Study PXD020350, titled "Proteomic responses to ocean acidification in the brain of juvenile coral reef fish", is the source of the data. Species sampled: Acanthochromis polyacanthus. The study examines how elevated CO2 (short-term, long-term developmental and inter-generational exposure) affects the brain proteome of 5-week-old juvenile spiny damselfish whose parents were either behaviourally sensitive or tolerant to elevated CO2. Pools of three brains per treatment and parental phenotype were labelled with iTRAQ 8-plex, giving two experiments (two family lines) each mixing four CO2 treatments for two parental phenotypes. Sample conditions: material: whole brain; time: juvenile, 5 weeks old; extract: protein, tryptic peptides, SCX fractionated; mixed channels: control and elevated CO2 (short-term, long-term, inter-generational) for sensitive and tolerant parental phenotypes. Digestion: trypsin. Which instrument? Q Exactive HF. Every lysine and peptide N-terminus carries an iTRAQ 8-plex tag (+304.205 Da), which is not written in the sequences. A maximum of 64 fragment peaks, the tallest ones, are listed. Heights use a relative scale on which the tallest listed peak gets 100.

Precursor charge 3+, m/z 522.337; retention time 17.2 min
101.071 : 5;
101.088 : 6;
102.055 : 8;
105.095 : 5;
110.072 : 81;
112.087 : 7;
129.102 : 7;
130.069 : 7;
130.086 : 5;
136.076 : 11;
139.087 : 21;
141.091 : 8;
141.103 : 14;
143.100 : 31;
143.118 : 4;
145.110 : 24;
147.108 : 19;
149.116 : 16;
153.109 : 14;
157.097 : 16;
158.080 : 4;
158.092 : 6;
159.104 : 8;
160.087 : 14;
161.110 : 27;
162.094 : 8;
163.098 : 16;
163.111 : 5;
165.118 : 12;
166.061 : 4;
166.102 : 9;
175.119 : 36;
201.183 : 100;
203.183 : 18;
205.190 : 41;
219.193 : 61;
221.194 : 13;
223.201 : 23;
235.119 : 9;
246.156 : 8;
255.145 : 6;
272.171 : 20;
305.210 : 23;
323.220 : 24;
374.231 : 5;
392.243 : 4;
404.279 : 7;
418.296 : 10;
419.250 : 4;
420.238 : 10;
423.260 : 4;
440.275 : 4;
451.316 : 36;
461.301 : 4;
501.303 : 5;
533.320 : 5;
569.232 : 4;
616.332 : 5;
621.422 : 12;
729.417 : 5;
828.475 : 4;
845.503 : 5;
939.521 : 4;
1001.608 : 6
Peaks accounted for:
451.316 y1
621.422 y3
420.238 b1
845.503 b5
423.260 b5++
1001.608 b7
501.303 b7++
616.332 b3-NH3
729.417 b4-NH3
828.475 b5-NH3
392.243 a1
112.087 immonium R-NH3
305.210 intact tag
Candidates, best first:
  DRGIVVGIK (confidence 90%)
Mods: only the fixed ones | Formula: C56[13C]14H125N19[15N]2O18 | Backbone bonds with an ion: 5 of 8 | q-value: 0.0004 | Protein: Fructose-bisphosphate aldolase (A0A3Q1ERN4) | Species: Acanthochromis polyacanthus | Residues the ladder does not order: R2-V5